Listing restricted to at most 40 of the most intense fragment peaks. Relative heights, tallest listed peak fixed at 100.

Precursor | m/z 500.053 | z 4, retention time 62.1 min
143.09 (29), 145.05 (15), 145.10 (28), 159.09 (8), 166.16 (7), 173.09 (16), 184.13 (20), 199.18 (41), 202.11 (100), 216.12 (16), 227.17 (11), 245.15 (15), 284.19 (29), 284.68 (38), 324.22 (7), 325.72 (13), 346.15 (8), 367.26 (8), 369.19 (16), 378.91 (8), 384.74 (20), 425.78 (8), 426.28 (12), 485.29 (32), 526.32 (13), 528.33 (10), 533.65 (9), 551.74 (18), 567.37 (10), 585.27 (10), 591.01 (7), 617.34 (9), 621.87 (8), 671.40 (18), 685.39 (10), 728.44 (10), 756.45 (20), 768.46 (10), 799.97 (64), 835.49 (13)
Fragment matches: [(617.34, "y6"), (621.87, "y11^2"), (671.40, "y12^2 +V"), (756.45, "y14^2 +GL"), (799.97, "y15^2 +S"), (533.65, "y15^3"), (835.49, "y16^2 +A"), (591.01, "y17^3 +T"), (227.17, "b2 +LI"), (485.29, "y5-H2O"), (199.18, "a2")]
Proposed sequence: LITASGLVERLKVNGSLAR
Chance of being right: 90%
PTMs: none
Elemental formula: C87H157N27O26
Theoretical neutral mass: 1996.1793 Da
Bonds covered: 7 of 18
From protein: 40S ribosomal protein S25 (Esi_0090_0028, D8LTW6)
Protein positions: 60-78
Observed mass: 1996.183 Da
Order not shown by the fragments: G6-L7, E9-V13, N14-R19

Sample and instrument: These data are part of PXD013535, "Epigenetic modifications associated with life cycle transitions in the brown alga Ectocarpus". Sample organism: Ectocarpus siliculosus. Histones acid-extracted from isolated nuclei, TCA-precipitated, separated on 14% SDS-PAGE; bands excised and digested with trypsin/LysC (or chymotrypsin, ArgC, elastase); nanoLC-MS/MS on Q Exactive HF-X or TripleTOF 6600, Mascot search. Sample details: strain: Ec32; material: histones from isolated nuclei; extract: acid-extracted histones, SDS-PAGE gel band, protease digest. Proteins were digested with trypsin. MS instrument: Q Exactive HF-X | fragmentation: HCD.